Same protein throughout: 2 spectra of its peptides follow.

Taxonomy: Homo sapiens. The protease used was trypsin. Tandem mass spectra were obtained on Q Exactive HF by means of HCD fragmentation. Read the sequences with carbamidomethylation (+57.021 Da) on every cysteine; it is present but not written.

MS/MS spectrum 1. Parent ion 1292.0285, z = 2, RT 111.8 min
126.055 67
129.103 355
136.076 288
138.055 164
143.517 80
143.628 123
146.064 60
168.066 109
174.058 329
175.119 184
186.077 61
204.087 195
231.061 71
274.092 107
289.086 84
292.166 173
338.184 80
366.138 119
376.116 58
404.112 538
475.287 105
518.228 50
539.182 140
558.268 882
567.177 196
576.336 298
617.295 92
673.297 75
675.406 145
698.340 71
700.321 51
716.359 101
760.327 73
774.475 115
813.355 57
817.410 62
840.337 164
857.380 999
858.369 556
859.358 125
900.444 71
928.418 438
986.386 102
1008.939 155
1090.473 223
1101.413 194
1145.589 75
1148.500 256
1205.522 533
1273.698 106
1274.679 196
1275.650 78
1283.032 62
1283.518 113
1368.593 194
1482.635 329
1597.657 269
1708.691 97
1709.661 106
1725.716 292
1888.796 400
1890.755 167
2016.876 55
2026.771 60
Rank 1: [Acetyl]-MDDYKYQDNYGGYAPSDGYYR, probability 0.99
Labelled peaks: y_7 857.380, y_4 558.268, b_3 404.112, y_11 1205.522, y_8 928.418, y_16 1888.796, b_1 174.058, y_13 1482.635, y_15 1725.716, Y immonium 136.076, y_14 1597.657, y_10 1148.500, y_18^2 1090.473, b_4 567.177, b_8 1101.413, y_12 1368.593, y_1 175.119, int(YK) 292.166, y_17^2 1008.939, a_4 539.182, precursor-NH3^2 1283.518, b_7 986.386, b_2 289.086, y_2 338.184, y_5 673.297, y_6 760.327, int(DD) 231.061, precursor-H2O^2 1283.032, a_1 146.064, a_3 376.116, y_17 2016.876

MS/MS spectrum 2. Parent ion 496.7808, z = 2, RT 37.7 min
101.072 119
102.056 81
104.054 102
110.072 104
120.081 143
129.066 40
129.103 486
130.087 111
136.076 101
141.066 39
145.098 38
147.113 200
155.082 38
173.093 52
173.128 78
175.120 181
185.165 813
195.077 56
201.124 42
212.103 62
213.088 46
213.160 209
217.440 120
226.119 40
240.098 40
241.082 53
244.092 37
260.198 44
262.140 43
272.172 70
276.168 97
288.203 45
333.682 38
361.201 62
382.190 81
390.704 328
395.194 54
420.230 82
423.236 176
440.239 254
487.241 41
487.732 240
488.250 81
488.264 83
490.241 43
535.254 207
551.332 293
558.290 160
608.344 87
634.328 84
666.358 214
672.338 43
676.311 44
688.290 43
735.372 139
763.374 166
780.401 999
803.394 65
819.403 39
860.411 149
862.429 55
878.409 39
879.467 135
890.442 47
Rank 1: LVNDKFTR, probability 0.99
Labelled peaks: y_6 780.401, a_2 185.165, y_6^2 390.704, y_4 551.332, y_7^2 440.239, y_5 666.358, b_2 213.160, y_1 175.120, y_3 423.236, y_6-NH3 763.374, F immonium 120.081, y_7 879.467, y_2 276.168, precursor-NH3^2 488.264, y_6-NH3^2 382.190, y_5^2 333.682
Probably co-isolated: QETVDCLK [z=2] - y_1 147.113, y_2 260.198, y_3 420.230, y_4 535.254, y_5 634.328, y_6 735.372

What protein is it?
Synaptic vesicle glycoprotein 2B (SV2B, Q7L1I2).

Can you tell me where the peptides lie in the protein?
MDDYKYQDNYGGYAPSDGYYR (1-21), LVNDKFTR (454-461).

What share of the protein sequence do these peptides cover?
Covered: 29 of 683 residues = 4%.